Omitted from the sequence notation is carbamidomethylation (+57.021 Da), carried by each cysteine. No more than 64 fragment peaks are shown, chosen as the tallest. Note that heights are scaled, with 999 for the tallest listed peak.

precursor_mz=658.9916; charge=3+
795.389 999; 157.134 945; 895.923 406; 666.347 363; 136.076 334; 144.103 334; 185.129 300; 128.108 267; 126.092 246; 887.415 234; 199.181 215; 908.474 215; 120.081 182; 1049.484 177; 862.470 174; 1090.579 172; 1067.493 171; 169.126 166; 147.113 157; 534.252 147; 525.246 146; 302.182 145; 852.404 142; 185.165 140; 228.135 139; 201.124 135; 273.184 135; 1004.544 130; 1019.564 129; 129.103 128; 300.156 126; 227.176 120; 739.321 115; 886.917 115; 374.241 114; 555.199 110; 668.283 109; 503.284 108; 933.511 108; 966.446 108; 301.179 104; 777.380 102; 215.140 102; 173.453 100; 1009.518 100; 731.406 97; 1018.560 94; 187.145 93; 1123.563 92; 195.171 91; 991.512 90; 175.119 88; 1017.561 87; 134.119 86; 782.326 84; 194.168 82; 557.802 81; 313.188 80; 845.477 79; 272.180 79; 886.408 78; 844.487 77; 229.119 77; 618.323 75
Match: ALDACHALNTIEYENIK
Certainty: 99%
Mods: only the fixed ones
Explained intensity: 61%
Order taken from the database: A1-L2, A4-H6, N15-I16
Fragment assignments:
129.103 → y1-18
136.076 → imm(Y)
147.113 → y1
157.134 → a2
185.129 → b2
187.145 → int. TI-28
201.124 → int. LD-28
215.140 → int. TI
228.135 → int. LN
229.119 → int. LD
300.156 → b3
374.241 → y3
503.284 → y4
525.246 → b10-18^2+
534.252 → b10^2+
666.347 → y5
668.283 → b6
739.321 → b7
777.380 → y6-18
795.389 → y6
852.404 → b8
886.917 → y15-18^2+
887.415 → y15-17^2+
895.923 → y15^2+
908.474 → y7
966.446 → b9
991.512 → y8-18
1009.518 → y8
1049.484 → b10-18
1067.493 → b10
1123.563 → y9

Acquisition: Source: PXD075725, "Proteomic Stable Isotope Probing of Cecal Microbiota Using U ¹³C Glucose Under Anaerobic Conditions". Proteolysis: trypsin. Precursors were fragmented using HCD; instrument: Orbitrap Fusion Lumos.